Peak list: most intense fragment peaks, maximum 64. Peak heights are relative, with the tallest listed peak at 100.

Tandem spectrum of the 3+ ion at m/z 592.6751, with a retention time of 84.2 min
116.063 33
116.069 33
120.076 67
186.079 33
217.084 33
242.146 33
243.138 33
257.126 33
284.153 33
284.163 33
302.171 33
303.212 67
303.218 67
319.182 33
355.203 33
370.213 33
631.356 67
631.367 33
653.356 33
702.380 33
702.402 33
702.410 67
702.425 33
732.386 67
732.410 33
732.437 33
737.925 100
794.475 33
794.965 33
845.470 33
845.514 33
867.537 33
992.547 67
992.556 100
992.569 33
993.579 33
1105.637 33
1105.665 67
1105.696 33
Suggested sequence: STLAGQILFLTGGVDKR
Chance of being right: 0.99
Elemental formula: C79H134N22O24
Calculated monoisotopic mass: 1774.9941 Da
Backbone bonds with an ion: 9 of 16
Protein match: Tr-type G domain-containing protein (CHLRE_06g284750v5, A0A2K3DPW5)
Species: Chlamydomonas reinhardtii
Neutral mass: 1775.003 Da
Order taken from the database: S1-T2, G5-I7, G12-D15, K16-R17
Annotation:
m/z 257.126: internal AGQ
m/z 284.163: b3-H2O+
m/z 302.171: b3+
m/z 303.212: y2+
m/z 355.203: b4-H2O+
m/z 631.356: y6+
m/z 653.356: b7-H2O+
m/z 702.402: y13++
m/z 732.410: y7+
m/z 737.925: y14++
m/z 794.475: y15++
m/z 845.470: y8+
m/z 992.556: y9+
m/z 1105.637: y10+

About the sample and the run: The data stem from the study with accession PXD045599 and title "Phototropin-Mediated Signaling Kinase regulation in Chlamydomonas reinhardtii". This sample is of Chlamydomonas reinhardtii origin. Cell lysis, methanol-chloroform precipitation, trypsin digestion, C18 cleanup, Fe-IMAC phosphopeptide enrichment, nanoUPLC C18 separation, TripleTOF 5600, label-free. Enzyme used for proteolysis: trypsin. The instrument was TripleTOF 5600.